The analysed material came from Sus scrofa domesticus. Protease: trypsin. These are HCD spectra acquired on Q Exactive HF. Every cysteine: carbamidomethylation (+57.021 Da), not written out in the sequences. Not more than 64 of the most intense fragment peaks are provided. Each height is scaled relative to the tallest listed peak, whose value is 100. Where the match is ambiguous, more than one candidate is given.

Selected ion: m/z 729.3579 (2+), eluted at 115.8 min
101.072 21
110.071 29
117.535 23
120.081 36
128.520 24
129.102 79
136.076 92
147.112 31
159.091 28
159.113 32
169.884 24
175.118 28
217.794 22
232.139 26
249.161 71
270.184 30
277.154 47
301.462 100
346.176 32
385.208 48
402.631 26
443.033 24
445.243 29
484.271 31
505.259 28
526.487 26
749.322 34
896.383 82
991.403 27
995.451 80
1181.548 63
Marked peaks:
ion	m/z
immonium F	120.081
immonium Y	136.076
y1	175.118
y2	232.139
a2	249.161
b2	277.154
b3-H2O	346.176
b4-H2O	445.243
y4	505.259
y6	749.322
y7	896.383
y8	995.451
y10	1181.548
Best candidate: LYSVVFEDICGR
Match confidence: 0.99
Also possible: none
Elemental formula: C65H100N16O20S
Intensity explained: 51%
Backbone bonds with an ion: 7 of 11
Neutral mass: 1456.701 Da
Order not shown by the fragments: L1-Y2, S3-V4, E7-D8, I9-C10